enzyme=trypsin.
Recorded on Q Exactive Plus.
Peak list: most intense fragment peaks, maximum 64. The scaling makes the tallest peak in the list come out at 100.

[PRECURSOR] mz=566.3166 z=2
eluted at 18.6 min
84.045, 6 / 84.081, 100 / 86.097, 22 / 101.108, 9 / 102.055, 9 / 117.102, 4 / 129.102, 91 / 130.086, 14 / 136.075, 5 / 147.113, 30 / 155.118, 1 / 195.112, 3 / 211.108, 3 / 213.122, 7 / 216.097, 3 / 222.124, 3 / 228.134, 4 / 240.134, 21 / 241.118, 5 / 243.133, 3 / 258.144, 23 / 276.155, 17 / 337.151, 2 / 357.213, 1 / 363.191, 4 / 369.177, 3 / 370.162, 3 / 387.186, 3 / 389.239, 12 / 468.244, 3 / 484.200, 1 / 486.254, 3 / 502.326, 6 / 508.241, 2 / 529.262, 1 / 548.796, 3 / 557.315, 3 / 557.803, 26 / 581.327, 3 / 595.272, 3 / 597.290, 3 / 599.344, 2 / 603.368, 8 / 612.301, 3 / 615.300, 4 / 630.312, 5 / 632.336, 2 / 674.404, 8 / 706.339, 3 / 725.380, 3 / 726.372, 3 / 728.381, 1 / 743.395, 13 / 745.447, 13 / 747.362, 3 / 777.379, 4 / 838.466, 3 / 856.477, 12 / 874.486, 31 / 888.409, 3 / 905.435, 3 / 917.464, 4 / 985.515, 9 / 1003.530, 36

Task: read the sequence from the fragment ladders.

In neutral form, the 2+ precursor at m/z 566.3166 has a mass of 1130.619 Da.

Here is the y series, read from the C-terminus and starting from water plus a proton (19.018):
y1 147.113: +128.095 = K
y2 276.155: +129.042 = E
y3 389.239: +113.084 = L/I
y4 502.326: +113.087 = L/I
y5 603.368: +101.042 = T
y6 674.404: +71.036 = A
y7 745.447: +71.043 = A
y8 874.486: +129.039 = E
y9 1003.530: +129.044 = E
Between the last y ion and the whole peptide (MH+): 128.10 = K

The b-ion series, read from the N-terminus, with a start of 1.007 (one proton):
b2 258.144: +257.137 = maybe E + K, or R + T; order not shown
b3 387.186: +129.042 = E
b5 529.262: +142.076 = perhaps A + A
b6 630.312: +101.050 = T
b7 743.395: +113.083 = L/I
b8 856.477: +113.082 = L/I
b9 985.515: +129.038 = E
Gap from the last b ion to MH+ - H2O: 128.10 = K

The peptide that matches is KEEAATLLEK, with a calculated mass of 1130.618 Da. Note that the steps do not separate L from I.

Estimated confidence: 99%
Peak assignments: imm(E-H2O) = 84.045; imm(K-NH3) = 84.081; imm(L/I) = 86.097; a1 = 101.108; imm(E) = 102.055; y1-H2O = 129.102; y1-NH3 = 130.086; y1 = 147.113; b2-H2O = 240.134; b2-NH3 = 241.118; internal LE = 243.133; b2 = 258.144; y2 = 276.155; internal AATL = 357.213; b7-H2O++ = 363.191; b3-H2O = 369.177; b3-NH3 = 370.162; b3 = 387.186; y3 = 389.239; y4 = 502.326; b5 = 529.262; precursor-H2O++ = 557.315; precursor-NH3++ = 557.803; y5 = 603.368; b6-H2O = 612.301; b6 = 630.312; y6 = 674.404; b7-H2O = 725.380; b7-NH3 = 726.372; b7 = 743.395; y7 = 745.447; b8-H2O = 838.466; b8 = 856.477; y8 = 874.486; b9 = 985.515; y9 = 1003.530